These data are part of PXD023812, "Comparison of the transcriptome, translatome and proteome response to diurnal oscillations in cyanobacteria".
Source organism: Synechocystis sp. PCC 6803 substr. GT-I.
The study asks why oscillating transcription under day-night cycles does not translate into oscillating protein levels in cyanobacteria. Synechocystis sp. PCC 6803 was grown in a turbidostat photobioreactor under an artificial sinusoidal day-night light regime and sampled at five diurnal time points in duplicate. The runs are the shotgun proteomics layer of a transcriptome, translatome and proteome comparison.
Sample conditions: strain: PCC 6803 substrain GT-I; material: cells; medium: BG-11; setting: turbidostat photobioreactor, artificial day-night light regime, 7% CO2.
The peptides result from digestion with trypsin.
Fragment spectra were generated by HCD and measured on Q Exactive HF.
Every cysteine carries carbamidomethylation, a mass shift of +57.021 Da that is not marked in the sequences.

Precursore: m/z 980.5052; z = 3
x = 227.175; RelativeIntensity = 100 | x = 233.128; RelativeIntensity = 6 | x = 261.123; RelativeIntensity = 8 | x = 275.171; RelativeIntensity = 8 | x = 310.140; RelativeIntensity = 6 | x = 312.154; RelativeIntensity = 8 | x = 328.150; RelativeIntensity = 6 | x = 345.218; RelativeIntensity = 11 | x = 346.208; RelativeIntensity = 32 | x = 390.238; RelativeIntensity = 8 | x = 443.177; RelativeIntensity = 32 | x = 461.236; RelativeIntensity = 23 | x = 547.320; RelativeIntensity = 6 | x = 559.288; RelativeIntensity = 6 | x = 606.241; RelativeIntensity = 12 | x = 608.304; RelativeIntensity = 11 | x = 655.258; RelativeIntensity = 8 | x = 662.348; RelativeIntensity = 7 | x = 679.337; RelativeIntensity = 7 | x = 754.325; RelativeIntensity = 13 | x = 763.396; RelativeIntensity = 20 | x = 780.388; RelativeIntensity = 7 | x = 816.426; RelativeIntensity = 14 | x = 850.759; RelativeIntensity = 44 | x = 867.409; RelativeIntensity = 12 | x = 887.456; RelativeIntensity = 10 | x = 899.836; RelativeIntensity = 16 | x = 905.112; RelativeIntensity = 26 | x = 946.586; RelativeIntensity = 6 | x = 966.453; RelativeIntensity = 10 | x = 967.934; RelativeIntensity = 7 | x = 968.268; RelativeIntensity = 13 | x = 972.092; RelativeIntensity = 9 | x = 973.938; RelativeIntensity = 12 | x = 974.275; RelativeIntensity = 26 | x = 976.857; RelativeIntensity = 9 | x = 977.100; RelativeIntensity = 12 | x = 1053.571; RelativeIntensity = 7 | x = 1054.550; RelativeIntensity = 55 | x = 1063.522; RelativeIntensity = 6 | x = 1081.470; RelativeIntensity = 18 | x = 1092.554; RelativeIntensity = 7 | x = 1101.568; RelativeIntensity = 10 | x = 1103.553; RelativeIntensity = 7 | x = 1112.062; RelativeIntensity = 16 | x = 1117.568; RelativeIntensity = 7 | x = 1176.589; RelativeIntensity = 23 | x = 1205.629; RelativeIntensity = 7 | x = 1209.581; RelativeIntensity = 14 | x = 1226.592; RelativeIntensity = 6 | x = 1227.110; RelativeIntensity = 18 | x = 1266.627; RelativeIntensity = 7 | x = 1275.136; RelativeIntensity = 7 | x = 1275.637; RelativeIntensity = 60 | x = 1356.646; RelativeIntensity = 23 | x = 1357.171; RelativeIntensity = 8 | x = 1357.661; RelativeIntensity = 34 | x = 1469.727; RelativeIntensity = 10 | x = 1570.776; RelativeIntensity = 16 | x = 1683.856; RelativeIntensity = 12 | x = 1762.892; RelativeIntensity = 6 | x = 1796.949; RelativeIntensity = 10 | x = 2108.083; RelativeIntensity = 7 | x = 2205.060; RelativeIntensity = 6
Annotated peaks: b2 (227.175) | YP-CO internal (233.128) | YP internal (261.123) | y2 (275.171) | PTE-H2O internal (310.140) | PDV internal (312.154) | PTE internal (328.150) | y3 (346.208) | b3 (390.238) | PTED internal (443.177) | y4 (461.236) | y5 (608.304) | PTEDPD internal (655.258) | y6 (679.337) | y7 (780.388) | y23(3+) (850.759) | y24(3+) (905.112) | y9 (966.453) | y19(2+) (1054.550) | y10 (1081.470) | y20-NH3(2+) (1103.553) | y20(2+) (1112.062) | y21(2+) (1176.589) | y11 (1209.581) | y22(2+) (1227.110) | y23-H2O(2+) (1266.627) | y23(2+) (1275.637) | y12 (1356.646) | y24(2+) (1357.171) | y12 iso1 (1357.661) | y13 (1469.727) | y14 (1570.776) | y15 (1683.856) | y16 (1796.949) | y19 (2108.083)
Candidate: ILYPTEDPDVLLTIFKDDATAFN(deam)AQK
ID confidence: 0.99
Calculated mass: 2938.4852 Da
Intensity explained: 71%
Backbone bonds with an ion: 20 of 25
Source protein: Phosphoribosylaminoimidazole-succinocarboxamide synthase (purC, P73471)
Location: 27-52
Organism: Synechocystis sp.
Measured neutral mass: 2938.494 Da
Residues whose order the peaks leave open: P8-V10, D18-A19, Q25-K26